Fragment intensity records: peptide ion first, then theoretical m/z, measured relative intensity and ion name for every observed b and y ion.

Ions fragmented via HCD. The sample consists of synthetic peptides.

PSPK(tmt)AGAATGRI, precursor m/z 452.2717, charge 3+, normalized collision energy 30
185.092 12 b2
282.145 2 b3
320.205 5 b4(2+)
345.224 1 y3
355.724 4 b5(2+)
384.234 1 b6(2+)
419.753 2 b7(2+)
517.309 7 y5
537.335 9 y9(2+)
585.861 100 y10(2+)
588.346 6 y6
645.368 14 y7
716.405 8 y8

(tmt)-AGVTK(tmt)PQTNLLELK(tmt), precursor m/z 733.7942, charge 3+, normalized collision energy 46
301.207 56 b1
358.229 93 b2
376.276 100 y1
457.297 89 b3
458.305 54 b5(2+)
489.360 91 y2
558.345 62 b4
570.861 32 b7(2+)
618.402 51 y3
621.385 19 b8(2+)
678.406 84 b9(2+)
731.486 46 y4
734.948 21 b10(2+)
791.490 6 b11(2+)
821.519 3 y10(2+)
844.570 17 y5
856.011 3 b12(2+)
912.553 3 b13(2+)
915.603 16 b5
958.613 12 y6
1059.661 10 y7
1140.714 5 b7
1187.720 3 y8
1284.772 21 y9

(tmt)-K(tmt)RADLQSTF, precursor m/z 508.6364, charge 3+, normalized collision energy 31
166.086 66 y1
267.134 35 y2
372.268 3 b2(2+)
465.300 53 b4(2+)
521.842 19 b5(2+)
585.872 100 b6(2+)
629.388 100 b7(2+)
679.911 59 b8(2+)

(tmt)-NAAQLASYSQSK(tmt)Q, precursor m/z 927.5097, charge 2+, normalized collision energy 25
147.076 7 y1
344.213 16 b1
415.250 21 b2
486.287 26 b3
591.366 8 y3
614.346 30 b4
719.425 9 y4
727.430 34 b5
798.467 31 b6
806.457 24 y5
854.475 100 b12(2+)
885.499 11 b7
969.520 14 y6
1048.562 11 b8
1056.552 34 y7
1127.589 32 y8
1135.594 12 b9
1240.673 20 y9
1368.732 15 y10
1439.769 12 y11
1510.806 10 y12

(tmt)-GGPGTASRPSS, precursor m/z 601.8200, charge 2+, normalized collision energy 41
106.050 6 y1
193.082 19 y2
287.192 41 b1
290.135 78 y3
344.213 54 b2
457.256 64 b8(2+)
498.287 38 b4
533.268 17 y5
549.299 21 b10(2+)
599.335 100 b5
604.305 24 y6
670.372 77 b6
757.404 56 b7
762.374 15 y8
859.427 28 y9
916.448 35 y10

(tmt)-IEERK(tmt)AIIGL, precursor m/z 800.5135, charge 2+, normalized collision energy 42
132.102 6 y1
189.123 7 y2
302.207 5 y3
343.254 58 b1
472.297 68 b2
500.347 25 y7(2+)
557.853 35 b5(2+)
564.869 36 y8(2+)
593.371 100 b6(2+)
601.339 34 b3
629.390 9 y9(2+)
649.913 76 b7(2+)
706.456 21 b8(2+)
734.966 19 b9(2+)
757.441 48 b4
843.586 24 y6
999.688 14 y7
1128.730 28 y8
1185.736 7 b6
1257.773 22 y9

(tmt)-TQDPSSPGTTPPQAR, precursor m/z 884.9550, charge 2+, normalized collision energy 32
175.119 6 y1
246.156 1 y2
331.218 9 b1
459.276 8 b2
471.267 2 y4
568.320 15 y5
574.303 100 b3
669.368 2 y6
758.388 3 b5
845.420 9 b6
924.490 11 y9
1011.522 2 y10
1098.554 1 y11
1100.542 2 b9
1195.607 54 y12
1201.590 7 b10
1310.634 3 y13
1438.692 2 y14
1594.791 1 b14

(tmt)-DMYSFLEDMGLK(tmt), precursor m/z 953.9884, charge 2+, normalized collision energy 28
345.197 39 b1
376.276 51 y1
476.238 29 b2
489.360 13 y2
546.381 33 y3
639.301 37 b3
677.422 100 y4
726.333 24 b4
792.449 35 y5
873.401 25 b5
921.491 31 y6
986.485 24 b6
1034.575 26 y7
1115.528 24 b7
1181.644 17 y8
1230.555 72 b8
1268.676 24 y9
1361.595 13 b9
1418.617 12 b10
1431.739 14 y10
1531.701 12 b11
1562.780 9 y11

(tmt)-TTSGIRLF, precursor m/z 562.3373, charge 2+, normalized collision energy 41
166.086 11 y1
279.170 9 y2
331.218 12 b1
423.256 50 b6(2+)
432.266 49 b2
435.271 6 y3
479.798 5 b7(2+)
519.298 17 b3
576.319 100 b4
605.377 9 y5
689.403 36 b5
692.409 14 y6
793.457 23 y7

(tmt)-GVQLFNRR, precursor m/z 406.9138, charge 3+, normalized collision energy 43
166.114 2 y2(2+)
175.119 73 y1
223.135 2 y3(2+)
287.192 71 b1
296.669 3 y4(2+)
331.220 2 y2
353.211 4 y5(2+)
386.260 100 b2
417.241 6 y6(2+)
445.263 3 y3
466.775 3 y7(2+)
514.319 57 b3
592.331 3 y4
627.403 7 b4
705.415 2 y5
833.474 2 y6

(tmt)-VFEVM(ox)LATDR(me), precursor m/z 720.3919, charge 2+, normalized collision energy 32
189.135 100 y1
304.162 4 y2
329.239 64 b1
405.209 3 y3
476.246 4 y4
476.307 14 b2
589.330 7 y5
605.350 36 b3
704.418 25 b4
736.366 3 y6
835.434 4 y7
851.453 9 b5
1035.575 2 b7
1111.545 8 y9
1251.649 7 b9